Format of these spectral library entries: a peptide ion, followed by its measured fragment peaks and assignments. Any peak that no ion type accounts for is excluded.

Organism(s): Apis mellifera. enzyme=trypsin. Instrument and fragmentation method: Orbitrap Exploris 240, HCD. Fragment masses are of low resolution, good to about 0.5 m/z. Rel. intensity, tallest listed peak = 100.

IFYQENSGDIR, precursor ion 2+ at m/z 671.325
(120.25 54.8) <imm(F)>
(136.21 92.5) <imm(Y)>
(175.25 25.4) <y1>
(233.27 77.5) <a2>
(244.19 12.3) <b2-17>
(261.20 47.9) <b2>
(288.29 100.0) <y2>
(661.33 22.6) <y6>
(790.49 37.6) <y7>
(791.46 17.6) <y7 13C>
(901.49 17.0) <y8-17>
(918.52 28.5) <y8>
(1081.59 46.3) <y9>
(1082.59 22.7) <y9 13C>
Assignment confidence: high, 99%

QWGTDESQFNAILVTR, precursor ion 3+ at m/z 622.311
(159.24 20.1) <imm(W)>
(175.20 38.1) <y1>
(259.22 27.2) <y2-17>
(276.25 26.3) <y2>
(287.27 22.0) <a2>
(297.21 18.6) <b2-18>
(298.23 26.8) <b2-17>
(315.17 18.9) <b2>
(375.34 39.3) <y3>
(488.40 100.0) <y4>
(489.40 36.2) <y4 13C>
(570.32 22.2) <b5-18>
(571.34 25.6) <b5-17>
(601.52 59.3) <y5>
(602.46 26.6) <y5 13C>
(672.56 53.2) <y6>
(673.50 20.9) <y6 13C>
(786.53 69.5) <y7>
(787.52 37.7) <y7 13C>
(933.68 38.5) <y8>
(934.61 19.5) <y8 13C>
Assignment confidence: high, 99%